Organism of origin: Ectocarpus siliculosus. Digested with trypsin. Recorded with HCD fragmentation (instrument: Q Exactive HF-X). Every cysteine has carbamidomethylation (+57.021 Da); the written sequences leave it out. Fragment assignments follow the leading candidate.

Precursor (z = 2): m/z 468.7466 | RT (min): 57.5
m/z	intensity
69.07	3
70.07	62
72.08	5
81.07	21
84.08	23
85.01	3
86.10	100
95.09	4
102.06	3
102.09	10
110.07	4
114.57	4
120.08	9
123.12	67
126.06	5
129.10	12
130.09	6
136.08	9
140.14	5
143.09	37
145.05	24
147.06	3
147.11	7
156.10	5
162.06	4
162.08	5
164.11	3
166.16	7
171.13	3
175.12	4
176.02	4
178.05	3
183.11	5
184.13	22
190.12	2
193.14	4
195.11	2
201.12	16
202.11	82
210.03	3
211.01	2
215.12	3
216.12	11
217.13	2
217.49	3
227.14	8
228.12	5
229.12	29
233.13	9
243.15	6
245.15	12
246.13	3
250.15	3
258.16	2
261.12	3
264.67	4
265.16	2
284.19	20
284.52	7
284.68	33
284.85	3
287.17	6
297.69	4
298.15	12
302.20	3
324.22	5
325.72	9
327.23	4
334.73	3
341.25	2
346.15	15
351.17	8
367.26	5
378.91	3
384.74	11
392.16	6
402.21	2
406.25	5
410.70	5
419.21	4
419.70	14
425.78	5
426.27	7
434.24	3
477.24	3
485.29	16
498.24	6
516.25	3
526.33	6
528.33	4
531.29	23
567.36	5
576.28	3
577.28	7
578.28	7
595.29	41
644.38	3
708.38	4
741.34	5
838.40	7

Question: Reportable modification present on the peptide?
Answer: Yes, the peptide has oxidation on M6.

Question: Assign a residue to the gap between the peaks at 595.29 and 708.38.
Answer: The spacing of 113.09 matches leucine or isoleucine (L/I), whose residue mass is 113.08.

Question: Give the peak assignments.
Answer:
147.11	y1 +K
351.17	y3 +M[+15.9949]G
498.24	y4 +F
595.29	y5 +P
298.15	y5^2
708.38	y6 +I
229.12	b2 +LD
129.10	y1-H2O
130.09	y1-NH3
287.17	y3-CH4SO
434.24	y4-CH4SO
531.29	y5-CH4SO
644.38	y6-CH4SO
201.12	a2
392.16	PFM[+15.9949] internal
70.07	P immonium
84.08	K-NH3 immonium
86.10	L/I immonium
120.08	F immonium

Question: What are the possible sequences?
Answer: LDIPFM[+15.9949]GK
Reliability: 0.99
Could also be: n/a